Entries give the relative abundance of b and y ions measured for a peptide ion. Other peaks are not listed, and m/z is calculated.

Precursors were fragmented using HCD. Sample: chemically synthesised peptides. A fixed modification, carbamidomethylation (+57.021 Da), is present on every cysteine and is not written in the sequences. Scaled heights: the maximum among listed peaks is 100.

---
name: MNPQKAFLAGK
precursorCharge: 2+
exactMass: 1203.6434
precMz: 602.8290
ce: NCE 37
mass_to_charge: [147.113,204.134,246.091,275.171,343.143,388.255,431.761,471.202,480.287,535.324,537.309,606.361,670.334,734.456,817.403,862.515,930.487,959.567,1073.610]
rel: [50,85,58,67,4,31,3,3,100,37,8,65,7,81,4,21,2,59,3]
assignment: ["y1","y2","b2","y3","b3","y4","y8²⁺","b4","y9²⁺","y5","y10²⁺","y6","b6","y7","b7","y8","b8","y9","y10"]

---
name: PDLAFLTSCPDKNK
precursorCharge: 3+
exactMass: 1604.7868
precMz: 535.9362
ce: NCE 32
mass_to_charge: [147.113,213.087,261.156,301.169,326.171,389.251,397.208,424.700,475.224,504.278,531.766,544.277,601.330,605.300,640.819,657.361,761.361,848.393,949.441,1062.525]
rel: [100,94,42,16,40,23,37,12,23,13,23,54,91,22,10,23,27,53,39,19]
assignment: ["y1","b2","y2","y5²⁺","b3","y3","b4","y7²⁺","y8²⁺","y4","y9²⁺","b5","y5","y10²⁺","y11²⁺","b6","y6","y7","y8","y9"]

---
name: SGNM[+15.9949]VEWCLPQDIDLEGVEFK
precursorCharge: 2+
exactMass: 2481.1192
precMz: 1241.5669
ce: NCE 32
mass_to_charge: [145.061,147.113,259.104,294.181,406.139,423.224,505.208,522.292,579.314,634.250,695.348,708.356,820.329,821.440,936.467,980.360,1049.551,1093.444,1164.578,1190.497,1292.637,1318.555,1389.690,1502.774,1662.804,1848.884,1977.926]
rel: [1,6,24,22,51,17,22,5,43,23,2,23,15,28,25,11,14,10,9,1,3,1,100,19,15,11,4]
assignment: ["b2","y1","b3","y2","b4","y3","b5","y4","y5","b6","y12²⁺","y6","b7","y7","y8","b8","y9","b9","y10","b10","y11","b11","y12","y13","y14","y15","y16"]

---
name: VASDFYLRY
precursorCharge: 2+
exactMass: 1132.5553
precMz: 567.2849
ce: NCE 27
mass_to_charge: [171.113,182.081,258.145,307.668,338.182,373.172,381.203,438.716,451.266,476.748,482.232,517.751,520.240,614.330,683.304,761.398,796.388,876.425,952.489,963.457,1034.494]
rel: [56,3,6,1,9,5,3,1,15,2,2,1,2,28,1,30,1,19,1,100,33]
assignment: ["b2","y1","b3","y4²⁺","y2","b4","y5²⁺","y6²⁺","y3","b8²⁺","y7²⁺","y8²⁺","b5","y4","b6","y5","b7","y6","b8","y7","y8"]

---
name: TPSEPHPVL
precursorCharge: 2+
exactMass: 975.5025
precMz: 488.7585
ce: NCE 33
mass_to_charge: [132.102,199.108,231.170,286.140,325.151,328.223,373.677,415.182,423.211,438.235,465.282,512.235,562.335,649.294,691.377,746.347,778.409,845.415,875.462]
rel: [5,40,12,7,15,95,7,15,20,100,15,4,68,46,8,1,81,1,20]
assignment: ["y1","b2","y2","b3","b6²⁺","y3","b7²⁺","b4","b8²⁺","y8²⁺","y4","b5","y5","b6","y6","b7","y7","b8","y8"]

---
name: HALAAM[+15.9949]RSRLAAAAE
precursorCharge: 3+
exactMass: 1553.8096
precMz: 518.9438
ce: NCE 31
mass_to_charge: [148.060,209.103,219.098,290.135,322.187,384.203,393.224,464.262,472.767,505.769,581.803,617.322,633.348,668.867,673.864,701.394,704.385,709.383,788.426]
rel: [31,65,16,1,5,2,3,2,1,3,2,17,3,17,88,2,17,100,2]
assignment: ["y1","b2","y2","y3","b3","b7²⁺","b4","b5","y9²⁺","b9²⁺","y11²⁺","y12²⁺","b12²⁺","b13²⁺","y13²⁺","y7","b14²⁺","y14²⁺","y8"]

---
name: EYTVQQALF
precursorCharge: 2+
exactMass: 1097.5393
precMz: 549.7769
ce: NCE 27
mass_to_charge: [166.086,279.170,293.113,394.161,493.229,621.288,749.346,820.384,933.468]
rel: [100,22,4,3,4,6,16,33,11]
assignment: ["y1","y2","b2","b3","b4","b5","b6","b7","b8"]